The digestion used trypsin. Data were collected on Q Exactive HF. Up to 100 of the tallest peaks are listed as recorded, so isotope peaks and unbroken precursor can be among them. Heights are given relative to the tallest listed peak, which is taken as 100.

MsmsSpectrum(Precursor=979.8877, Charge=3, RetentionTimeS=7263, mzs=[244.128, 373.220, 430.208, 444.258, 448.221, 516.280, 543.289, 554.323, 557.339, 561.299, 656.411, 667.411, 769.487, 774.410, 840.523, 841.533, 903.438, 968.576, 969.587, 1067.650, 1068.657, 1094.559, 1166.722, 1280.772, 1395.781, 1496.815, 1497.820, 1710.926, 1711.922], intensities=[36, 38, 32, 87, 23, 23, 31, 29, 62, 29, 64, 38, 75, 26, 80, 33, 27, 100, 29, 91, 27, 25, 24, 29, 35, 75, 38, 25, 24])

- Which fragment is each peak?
  373.220 y3, 444.258 y4, 557.339 y5, 656.411 y6, 769.487 y7, 840.523 y8, 968.576 y9, 1067.650 y10, 1166.722 y11, 1280.772 y12, 1395.781 y13, 1496.815 y14, 1710.926 y16, 244.128 b3, 448.221 b5, 561.299 b6, 430.208 b5-18, 543.289 b6-18, 554.323 internal PTLNK, 667.411 internal PTLNKI, 841.533 y8 M+1, 969.587 y9 M+1, 1068.657 y10 M+1, 1497.820 y14 M+1, 1711.922 y16 M+1

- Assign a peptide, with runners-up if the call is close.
  1. TAAFGLPTLNKIDVTN(deam)NVVQALVIAPTR [85%]
2. TAAFGLPTLNKIDVTNN(deam)VVQALVIAPTR [10%]
The site of the modification is ambiguous.

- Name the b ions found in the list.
  b3, b5 and b6.

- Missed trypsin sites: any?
  No cut occurred after K11, so the count is 1.